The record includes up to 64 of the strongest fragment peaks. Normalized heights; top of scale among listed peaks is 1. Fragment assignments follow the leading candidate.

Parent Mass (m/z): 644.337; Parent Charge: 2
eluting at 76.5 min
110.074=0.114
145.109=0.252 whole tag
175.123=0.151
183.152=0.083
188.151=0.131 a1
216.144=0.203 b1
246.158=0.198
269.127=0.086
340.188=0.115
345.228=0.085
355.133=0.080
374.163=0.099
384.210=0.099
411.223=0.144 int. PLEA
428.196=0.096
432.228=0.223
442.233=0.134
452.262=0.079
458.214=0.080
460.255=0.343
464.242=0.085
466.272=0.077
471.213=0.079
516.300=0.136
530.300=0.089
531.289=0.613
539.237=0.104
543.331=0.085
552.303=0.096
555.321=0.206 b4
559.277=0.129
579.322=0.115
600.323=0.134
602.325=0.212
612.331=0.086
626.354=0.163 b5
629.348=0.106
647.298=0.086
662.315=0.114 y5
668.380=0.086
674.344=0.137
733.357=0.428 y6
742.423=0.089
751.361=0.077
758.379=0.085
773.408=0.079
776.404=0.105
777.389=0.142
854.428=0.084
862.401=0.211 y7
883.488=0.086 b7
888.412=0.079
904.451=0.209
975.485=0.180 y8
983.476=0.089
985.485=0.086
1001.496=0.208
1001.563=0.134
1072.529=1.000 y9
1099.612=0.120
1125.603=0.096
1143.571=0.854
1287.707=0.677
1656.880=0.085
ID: [iTRAQ4plex]-APLEAWATER (confident)
Mods: an iTRAQ 4-plex tag on the N-terminus | Molecular formula: C55[13C]3H90N15[15N]O17 | Calculated mass: 1286.6741 Da | Share of listed intensity explained: 29% | Bond coverage: 6 of 9 | Organism: Acidithiobacillus ferrooxidans | Measured neutral mass: 1286.659 Da

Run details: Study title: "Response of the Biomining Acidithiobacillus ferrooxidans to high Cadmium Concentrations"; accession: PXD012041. The sample is from Acidithiobacillus ferrooxidans ATCC 53993. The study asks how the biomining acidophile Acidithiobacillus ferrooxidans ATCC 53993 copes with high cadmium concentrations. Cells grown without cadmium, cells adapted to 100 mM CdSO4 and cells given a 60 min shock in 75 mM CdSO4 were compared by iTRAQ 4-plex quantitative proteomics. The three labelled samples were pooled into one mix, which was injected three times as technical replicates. Recorded for this sample: strain: ATCC 53993; material: cells; itraq mix: control (114), adapted to 100 mM CdSO4 (115), 60 min shock in 75 mM CdSO4 (116). Proteins were proteolysed with trypsin. For these measurements the instrument was TripleTOF 5600.